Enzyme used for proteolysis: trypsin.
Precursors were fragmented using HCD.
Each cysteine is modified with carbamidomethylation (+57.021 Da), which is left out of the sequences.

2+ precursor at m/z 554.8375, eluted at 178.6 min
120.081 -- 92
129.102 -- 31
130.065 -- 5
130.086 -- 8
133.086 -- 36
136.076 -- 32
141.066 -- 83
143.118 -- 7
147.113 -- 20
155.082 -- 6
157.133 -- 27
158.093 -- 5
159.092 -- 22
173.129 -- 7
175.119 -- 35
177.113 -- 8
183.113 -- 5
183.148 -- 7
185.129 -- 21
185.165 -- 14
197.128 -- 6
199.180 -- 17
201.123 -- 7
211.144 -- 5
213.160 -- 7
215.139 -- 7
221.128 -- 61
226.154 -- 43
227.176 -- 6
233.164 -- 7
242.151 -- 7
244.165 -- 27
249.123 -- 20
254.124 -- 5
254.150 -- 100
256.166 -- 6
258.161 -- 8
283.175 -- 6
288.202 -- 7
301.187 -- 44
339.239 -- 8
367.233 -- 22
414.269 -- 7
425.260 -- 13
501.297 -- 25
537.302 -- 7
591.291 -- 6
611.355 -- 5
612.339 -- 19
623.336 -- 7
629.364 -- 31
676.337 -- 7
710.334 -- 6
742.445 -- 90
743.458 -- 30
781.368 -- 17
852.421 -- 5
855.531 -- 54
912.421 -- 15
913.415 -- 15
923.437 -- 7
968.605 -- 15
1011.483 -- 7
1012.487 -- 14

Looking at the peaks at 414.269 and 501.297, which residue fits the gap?
A difference of 87.028 is observed; it matches serine (S), residue mass 87.032.

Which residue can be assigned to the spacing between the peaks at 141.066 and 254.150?
Subtraction gives 113.084, which matches the residue mass of leucine or isoleucine (L/I) (113.084).

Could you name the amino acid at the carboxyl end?
K, that is, lysine.

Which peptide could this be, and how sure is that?
(+43.01)-PLILQSLGPK [confident]

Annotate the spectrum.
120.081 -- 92 ?
129.102 -- 31 y1-H2O
130.065 -- 5 ?
130.086 -- 8 y1-NH3
133.086 -- 36 ?
136.076 -- 32 ?
141.066 -- 83 b1
143.118 -- 7 ?
147.113 -- 20 y1
155.082 -- 6 internal-GP
157.133 -- 27 ?
158.093 -- 5 ?
159.092 -- 22 ?
173.129 -- 7 internal-SL-CO
175.119 -- 35 ?
177.113 -- 8 ?
183.113 -- 5 internal-SL-H2O
183.148 -- 7 ?
185.129 -- 21 ?
185.165 -- 14 ?
197.128 -- 6 ?
199.180 -- 17 internal-LI-CO
201.123 -- 7 internal-SL
211.144 -- 5 ?
213.160 -- 7 ?
215.139 -- 7 ?
221.128 -- 61 ?
226.154 -- 43 a2
227.176 -- 6 internal-LI
233.164 -- 7 ?
242.151 -- 7 y5-H2O²⁺
244.165 -- 27 y2
249.123 -- 20 ?
254.124 -- 5 ?
254.150 -- 100 b2
256.166 -- 6 ?
258.161 -- 8 ?
283.175 -- 6 y3-H2O
288.202 -- 7 ?
301.187 -- 44 y3
339.239 -- 8 a3
367.233 -- 22 b3
414.269 -- 7 y4
425.260 -- 13 ?
501.297 -- 25 y5
537.302 -- 7 ?
591.291 -- 6 ?
611.355 -- 5 y6-H2O
612.339 -- 19 y6-NH3
623.336 -- 7 ?
629.364 -- 31 y6
676.337 -- 7 ?
710.334 -- 6 ?
742.445 -- 90 y7
743.458 -- 30 ?
781.368 -- 17 ?
852.421 -- 5 ?
855.531 -- 54 y8
912.421 -- 15 ?
913.415 -- 15 ?
923.437 -- 7 ?
968.605 -- 15 y9
1011.483 -- 7 ?
1012.487 -- 14 ?

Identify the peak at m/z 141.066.
That peak, m/z 141.066, is b1: the first residue (P), charge 1+.

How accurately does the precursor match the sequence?
A theoretical m/z of 554.8399 puts the error at -4.3 ppm.